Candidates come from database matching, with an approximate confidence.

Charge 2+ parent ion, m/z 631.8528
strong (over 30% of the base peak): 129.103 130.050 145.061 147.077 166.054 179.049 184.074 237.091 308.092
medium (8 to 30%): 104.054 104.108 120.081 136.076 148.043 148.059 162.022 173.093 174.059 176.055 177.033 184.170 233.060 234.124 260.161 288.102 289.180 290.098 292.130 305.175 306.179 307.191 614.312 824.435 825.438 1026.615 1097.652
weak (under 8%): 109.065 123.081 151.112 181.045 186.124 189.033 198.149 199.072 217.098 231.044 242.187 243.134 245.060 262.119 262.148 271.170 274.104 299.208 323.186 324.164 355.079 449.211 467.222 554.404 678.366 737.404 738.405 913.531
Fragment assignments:
166.054 y1
237.091 y2
242.187 b2
554.404 b5
913.531 b9
1026.615 b10
1097.652 b11
148.043 y1-H2O
173.093 y2-CH4SO
104.054 imm. M
Best candidate: KLKIAGNMGLAM[Oxidation]
Assignment confidence: 90%
Competing matches: -
Molecular formula: C54H99N15O15S2; Theoretical neutral mass: 1261.6886 Da; Matched intensity: 16%; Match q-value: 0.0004; Source protein: Sterol carrier protein 2 (Scp2, P32020); Taxon: Mus musculus; Observed mass: 1261.691 Da; Order not shown by the fragments: K1-L2, K3-A5, G6-G9

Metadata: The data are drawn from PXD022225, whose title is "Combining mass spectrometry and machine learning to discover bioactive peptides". Material from Mus musculus was analysed. Was there a digestion step? No, the peptides were measured without protease treatment. Ion dissociation was performed by HCD.